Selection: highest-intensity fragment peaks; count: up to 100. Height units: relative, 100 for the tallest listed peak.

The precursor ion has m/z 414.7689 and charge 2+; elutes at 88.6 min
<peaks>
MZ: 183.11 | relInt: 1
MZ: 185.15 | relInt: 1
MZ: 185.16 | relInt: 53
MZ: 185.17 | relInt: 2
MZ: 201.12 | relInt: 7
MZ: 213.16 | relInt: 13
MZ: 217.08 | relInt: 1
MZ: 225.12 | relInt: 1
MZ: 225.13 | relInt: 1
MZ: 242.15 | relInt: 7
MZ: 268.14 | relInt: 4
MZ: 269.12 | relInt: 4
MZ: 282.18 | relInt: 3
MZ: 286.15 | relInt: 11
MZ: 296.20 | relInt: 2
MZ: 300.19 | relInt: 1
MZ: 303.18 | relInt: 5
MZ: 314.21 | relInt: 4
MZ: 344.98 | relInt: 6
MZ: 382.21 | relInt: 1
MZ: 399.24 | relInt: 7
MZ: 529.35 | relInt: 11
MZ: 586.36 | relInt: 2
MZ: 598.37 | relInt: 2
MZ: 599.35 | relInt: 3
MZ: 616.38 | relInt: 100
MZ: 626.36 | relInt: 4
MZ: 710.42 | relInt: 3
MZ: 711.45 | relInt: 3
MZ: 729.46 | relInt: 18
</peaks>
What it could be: {"VLSIIQR": "99%"}
Modifications: none | Calculated mass: 827.5229 Da | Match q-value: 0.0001 | Protein's organism: Chlorobaculum tepidum | Measured neutral mass: 827.523 Da
Explained peaks:
- 616.38: y5
- 185.16: a2
- 729.46: y6
- 213.16: b2
- 529.35: y4
- 286.15: y2-NH3
- 399.24: y3-NH3
- 201.12: LS internal
- 242.15: IQ internal
- 303.18: y2
- 314.21: LSI internal
- 599.35: y5-NH3
- 711.45: y6-H2O
- 282.18: b3-H2O
- 598.37: y5-H2O
- 296.20: LSI-H2O internal
- 300.19: b3
- 183.11: LS-H2O internal

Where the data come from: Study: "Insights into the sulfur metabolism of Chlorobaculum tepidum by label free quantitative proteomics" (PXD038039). This sample is of Chlorobaculum tepidum TLS origin. Recorded for this sample: material: whole cell lysate; time: 20 hours post incubation. The proteins had been digested by trypsin. Tandem mass spectra were obtained by HCD.